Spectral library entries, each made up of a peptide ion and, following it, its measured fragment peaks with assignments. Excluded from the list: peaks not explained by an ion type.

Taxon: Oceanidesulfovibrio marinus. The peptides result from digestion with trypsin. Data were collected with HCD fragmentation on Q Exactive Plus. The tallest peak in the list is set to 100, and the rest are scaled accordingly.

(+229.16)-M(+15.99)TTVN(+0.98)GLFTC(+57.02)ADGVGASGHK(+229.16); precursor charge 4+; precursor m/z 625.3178
104.053 13 immonium M
110.071 40 immonium H
120.081 100 immonium F
133.043 11 immonium C(cam)
221.128 8 int. FT-CO
230.170 22 tag ion
249.123 7 int. FT
262.085 7 int. TC(+57.02)
315.165 7 int. VGAS
376.275 55 y1
393.226 20 y6²⁺
471.272 26 y8²⁺
513.333 8 y2
528.785 19 y9²⁺
564.304 28 y10²⁺
570.355 14 y3
579.300 12 b3
644.319 25 y11²⁺
657.387 17 y4
694.842 23 y12²⁺
768.375 10 y13²⁺
785.446 30 y6
793.396 8 b5
850.417 50 b6
899.507 7 b7-CH4SO
963.501 28 b7
Probability: 95%

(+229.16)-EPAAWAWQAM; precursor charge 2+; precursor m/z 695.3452
101.071 8 immonium Q
150.058 16 y1
159.092 100 immonium W
172.108 3 int. QA-CO
200.103 5 int. QA
221.095 7 y2
230.129 4 int. AW-CO
230.170 24 tag ion
258.123 12 int. AW
315.145 17 int. WQ
331.143 8 y3-H2O
349.154 3 y3
359.212 15 b1
386.181 5 int. AWQ
497.250 3 int. PAAWA
527.303 4 b3
598.339 32 b4
756.424 5 a5
784.419 26 b5
827.460 4 a6
855.456 57 b6
1013.540 6 a7
1041.534 6 b7
Probability: 99%

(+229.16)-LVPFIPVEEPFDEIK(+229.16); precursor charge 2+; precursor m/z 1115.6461
197.128 2 int. VP
217.133 2 int. PF-CO
230.170 16 tag ion
245.128 7 int. PF
315.259 9 a1
343.254 51 b1
344.196 2 int. VPF
358.212 3 int. PFI
376.275 14 y1
414.327 13 a2
442.322 100 b2
455.213 3 int. PVEE
457.280 2 int. VPFI
489.359 7 y2
539.375 1 b3
600.392 1 y3-H2O
618.402 15 y3
658.449 3 a4
686.444 19 b4
716.383 4 y10²⁺
733.430 3 y4
771.533 10 a5
799.528 32 b5
894.984 1 y13²⁺
977.551 16 y6
995.651 1 b7
1106.594 5 y7
1124.692 1 b8
1235.633 3 y8
1253.735 3 b9
1334.695 1 y9
1413.738 1 y10-H2O
1431.757 33 y10
1544.843 2 y11
1612.888 2 b12
1788.964 19 y13
1888.035 2 y14
Probability: 99%

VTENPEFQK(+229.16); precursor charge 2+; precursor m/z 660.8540
102.055 6 immonium E
173.128 26 a2
183.113 33 b2-H2O
199.107 13 int. PE-CO
201.123 32 b2
203.102 4 int. TE-CO
212.103 10 int. NP
213.087 7 int. TE-H2O
216.097 7 int. EN-CO
226.082 12 int. EN-H2O
227.102 37 int. PE
230.170 34 tag ion
231.097 14 int. TE
244.093 15 int. EN
312.155 26 b3-H2O
330.165 6 b3
341.144 6 int. ENP
345.140 18 int. TEN
374.170 11 int. PEF
376.275 66 y1
416.213 4 a4
430.247 15 y5-H2O²⁺
439.252 73 y5²⁺
444.207 14 b4
486.323 4 y2-H2O
487.306 10 y2-NH3
496.274 10 y6²⁺
502.229 4 int. PEFQ
504.334 64 y2
651.402 78 y3
653.277 9 b6-NH3
762.433 8 y4-H2O
780.446 20 y4
877.497 100 y5
991.538 12 y6
1120.582 4 y7
Probability: 99%